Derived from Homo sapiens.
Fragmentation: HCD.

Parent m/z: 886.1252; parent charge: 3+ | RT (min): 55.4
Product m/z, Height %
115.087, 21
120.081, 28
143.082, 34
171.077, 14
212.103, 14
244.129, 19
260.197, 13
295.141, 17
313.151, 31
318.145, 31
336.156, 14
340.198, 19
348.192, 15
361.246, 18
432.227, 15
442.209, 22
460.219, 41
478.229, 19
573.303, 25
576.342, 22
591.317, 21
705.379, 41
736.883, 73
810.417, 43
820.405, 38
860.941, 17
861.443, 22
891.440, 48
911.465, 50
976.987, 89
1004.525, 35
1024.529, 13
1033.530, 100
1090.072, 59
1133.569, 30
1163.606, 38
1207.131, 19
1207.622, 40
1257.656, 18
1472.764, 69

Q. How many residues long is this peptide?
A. Peptide length = 24 residues.

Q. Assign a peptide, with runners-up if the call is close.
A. AATSFILMTTFPNKELADESQTLK
Assignment confidence: firm
Runners-up: none close

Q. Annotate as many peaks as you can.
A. 115.087 -> a2, 120.081 -> immonium F, 143.082 -> b2, 212.103 -> internal PN, 244.129 -> b3, 260.197 -> y2, 313.151 -> b4-18, 318.145 -> internal TSF-18, 336.156 -> internal TSF, 340.198 -> internal PNK, 348.192 -> internal SFI, 361.246 -> y3, 460.219 -> b5-18, 478.229 -> b5, 573.303 -> b6-18, 576.342 -> y5, 591.317 -> b6, 705.379 -> y6, 736.883 -> y13^2, 810.417 -> y14^2, 820.405 -> y7, 860.941 -> y15^2, 861.443 -> y15^2 isotope, 891.440 -> y8, 911.465 -> y16^2, 976.987 -> y17^2, 1004.525 -> y9, 1024.529 -> y18-18^2, 1033.530 -> y18^2, 1090.072 -> y19^2, 1133.569 -> y10, 1163.606 -> y20^2, 1207.131 -> y21^2, 1257.656 -> y22^2, 1472.764 -> y13

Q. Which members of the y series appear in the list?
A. y2, y3, y5, y6, y7, y8, y9, y10, y13, y14, y15, y16, y17, y18, y19, y20, y21 and y22.

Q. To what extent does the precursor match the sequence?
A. Calculated m/z: 886.1228; error: +2.7 ppm.

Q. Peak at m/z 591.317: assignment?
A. m/z: 591.317 | Ion: b6 | Description: the first 6 residues (AATSFI), charge 1+

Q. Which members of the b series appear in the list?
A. b2, b3, b5 and b6.